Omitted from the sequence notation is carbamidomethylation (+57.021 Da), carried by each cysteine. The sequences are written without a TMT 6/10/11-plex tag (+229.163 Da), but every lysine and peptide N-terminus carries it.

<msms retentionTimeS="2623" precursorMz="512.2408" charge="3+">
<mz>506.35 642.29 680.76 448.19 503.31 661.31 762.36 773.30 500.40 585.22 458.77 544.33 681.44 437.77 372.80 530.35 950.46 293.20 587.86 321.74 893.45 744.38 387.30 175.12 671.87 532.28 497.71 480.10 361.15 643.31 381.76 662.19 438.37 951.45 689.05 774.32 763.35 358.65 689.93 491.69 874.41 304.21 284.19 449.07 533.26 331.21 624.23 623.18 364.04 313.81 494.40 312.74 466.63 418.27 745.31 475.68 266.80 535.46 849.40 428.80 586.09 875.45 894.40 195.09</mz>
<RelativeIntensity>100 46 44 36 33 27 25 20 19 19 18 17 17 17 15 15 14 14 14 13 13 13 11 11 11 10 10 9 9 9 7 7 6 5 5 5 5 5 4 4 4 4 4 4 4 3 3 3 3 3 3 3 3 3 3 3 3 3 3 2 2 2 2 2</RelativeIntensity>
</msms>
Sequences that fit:
#1 STNETMGHSADR	0.99
Chemical formula: C57[13C]4H100N19[15N]O24S
Matched intensity: 71%
Protein: Trifunctional enzyme subunit beta, mitochondrial (Hadhb, Q60587)
Organism: Rattus norvegicus
Stretches of unproven order: S1-T2
Ions assigned:
ion	m/z
precursor-18(3+)	506.35
y6	642.29
b11(2+)	680.76
y4	448.19
b4	661.31
b5	762.36
y7	773.30
y5	585.22
b8(2+)	544.33
y8(2+)	437.77
b7	950.46
y5(2+)	293.20
b9(2+)	587.86
y6(2+)	321.74
b6	893.45
b5-18	744.38
y7(2+)	387.30
y1	175.12
b11-18(2+)	671.87
b3	532.28
y3	361.15
b4 M+1	662.19
b7 M+1	951.45
y7 M+1	774.32
b5 M+1	763.35
y8	874.41
y4 M+1	449.07
b3 M+1	533.26
y6-18	624.23
b10(2+)	623.18
b2	418.27
b7(2+)	475.68
y5 M+1	586.09
b6 M+1	894.40

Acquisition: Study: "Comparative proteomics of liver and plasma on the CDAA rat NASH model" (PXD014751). The sample comes from Rattus norvegicus. Recorded for this sample: strain: Han Wistar (RjHan:WI); time: 12 weeks on diet; diet: CDAA and CSAA animals mixed in one TMT plex. Digest: trypsin. Data were collected with CID fragmentation on Orbitrap Fusion Lumos. The fragment scans are low resolution (about ±0.5 m/z).